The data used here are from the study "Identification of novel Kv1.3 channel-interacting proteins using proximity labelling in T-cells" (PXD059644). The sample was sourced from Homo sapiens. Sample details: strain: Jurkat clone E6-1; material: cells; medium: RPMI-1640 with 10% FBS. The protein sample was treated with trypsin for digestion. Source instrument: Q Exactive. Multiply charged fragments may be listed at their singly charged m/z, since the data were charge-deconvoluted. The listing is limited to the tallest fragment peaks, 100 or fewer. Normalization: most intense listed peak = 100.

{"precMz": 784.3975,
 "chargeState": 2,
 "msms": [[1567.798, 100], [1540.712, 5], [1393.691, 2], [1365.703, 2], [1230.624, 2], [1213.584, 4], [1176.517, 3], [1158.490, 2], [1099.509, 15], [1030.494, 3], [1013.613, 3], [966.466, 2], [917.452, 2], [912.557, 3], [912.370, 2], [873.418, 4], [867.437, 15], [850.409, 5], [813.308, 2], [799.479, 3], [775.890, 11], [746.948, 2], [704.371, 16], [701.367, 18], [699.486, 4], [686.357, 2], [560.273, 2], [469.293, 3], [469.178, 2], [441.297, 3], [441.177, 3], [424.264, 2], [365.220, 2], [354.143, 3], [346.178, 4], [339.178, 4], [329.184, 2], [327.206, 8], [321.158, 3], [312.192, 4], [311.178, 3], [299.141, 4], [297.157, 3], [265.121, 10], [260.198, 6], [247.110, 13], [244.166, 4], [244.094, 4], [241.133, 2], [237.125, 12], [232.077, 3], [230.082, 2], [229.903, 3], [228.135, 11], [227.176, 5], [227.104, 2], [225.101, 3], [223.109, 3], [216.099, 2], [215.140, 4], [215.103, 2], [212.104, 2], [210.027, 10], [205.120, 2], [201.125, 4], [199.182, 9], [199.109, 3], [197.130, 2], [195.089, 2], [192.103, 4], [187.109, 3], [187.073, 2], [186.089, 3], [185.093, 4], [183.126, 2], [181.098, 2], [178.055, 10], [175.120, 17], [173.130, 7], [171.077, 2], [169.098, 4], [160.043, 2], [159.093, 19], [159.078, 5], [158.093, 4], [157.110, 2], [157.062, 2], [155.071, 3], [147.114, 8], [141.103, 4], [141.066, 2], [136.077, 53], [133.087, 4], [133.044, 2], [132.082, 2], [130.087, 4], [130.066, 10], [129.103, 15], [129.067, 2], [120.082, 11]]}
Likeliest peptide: RAQIPEGDYLSYR, secure
PTMs: none
Elemental formula: C69H106N20O22
Theoretical neutral mass: 1566.7791 Da
Precursor error: +0.9 ppm
Backbone bonds with an ion: 6 of 12
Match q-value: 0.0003
From protein: Erbin (ERBIN, Q96RT1)
Residues: 1096-1108
Protein's organism: Homo sapiens
Measured neutral mass: 1566.780 Da
Labelled peaks: 136.077 (immonium Y), 157.110 (y1-H2O), 158.093 (y1-NH3), 175.120 (y1), 321.158 (y2-NH3), 339.178 (b3-NH3), 441.297 (a4), 469.293 (b4), 701.367 (y5), 775.890 (parent-NH3²⁺), 850.409 (b8-NH3), 867.437 (b8), 873.418 (y7), 1030.494 (b9), 1099.509 (y9), 1213.584 (b11-NH3), 1230.624 (b11), 1393.691 (b12), 1567.798 (parent)